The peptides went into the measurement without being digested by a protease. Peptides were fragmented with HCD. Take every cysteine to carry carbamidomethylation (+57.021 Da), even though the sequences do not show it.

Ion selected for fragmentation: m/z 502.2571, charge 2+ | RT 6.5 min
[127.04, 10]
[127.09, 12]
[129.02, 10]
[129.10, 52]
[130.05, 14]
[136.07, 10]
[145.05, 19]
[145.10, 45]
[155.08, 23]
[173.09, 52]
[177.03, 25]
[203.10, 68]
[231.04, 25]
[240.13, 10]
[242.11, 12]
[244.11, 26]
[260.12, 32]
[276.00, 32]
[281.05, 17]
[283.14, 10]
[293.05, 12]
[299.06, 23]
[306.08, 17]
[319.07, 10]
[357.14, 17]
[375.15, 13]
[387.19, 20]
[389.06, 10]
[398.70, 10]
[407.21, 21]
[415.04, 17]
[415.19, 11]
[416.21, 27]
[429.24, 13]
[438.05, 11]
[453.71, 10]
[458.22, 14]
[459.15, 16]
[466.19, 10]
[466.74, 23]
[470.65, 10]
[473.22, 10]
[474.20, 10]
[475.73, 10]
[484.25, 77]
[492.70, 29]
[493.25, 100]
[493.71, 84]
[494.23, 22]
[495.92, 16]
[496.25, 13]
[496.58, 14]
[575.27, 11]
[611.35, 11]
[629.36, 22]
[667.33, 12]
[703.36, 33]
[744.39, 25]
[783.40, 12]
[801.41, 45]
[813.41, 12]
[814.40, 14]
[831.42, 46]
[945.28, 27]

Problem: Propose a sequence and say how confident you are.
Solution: ATQKTVDGPS
Confidence in the match: 99%
Lower-ranked matches: none close

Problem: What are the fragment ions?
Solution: 145.10: a2, 155.08: b2-H2O, 173.09: b2, 203.10: y2, 242.11: y3-H2O, 260.12: y3, 283.14: b3-H2O, 357.14: y4-H2O, 375.15: y4, 407.21: y8-H2O 2+, 416.21: y8 2+, 429.24: b4, 458.22: y9-NH3 2+, 466.74: y9 2+, 493.25: p-H2O 2+, 575.27: y6, 611.35: b6-H2O, 629.36: b6, 703.36: y7, 744.39: b7, 783.40: b8-H2O, 801.41: b8, 813.41: y8-H2O, 814.40: y8-NH3, 831.42: y8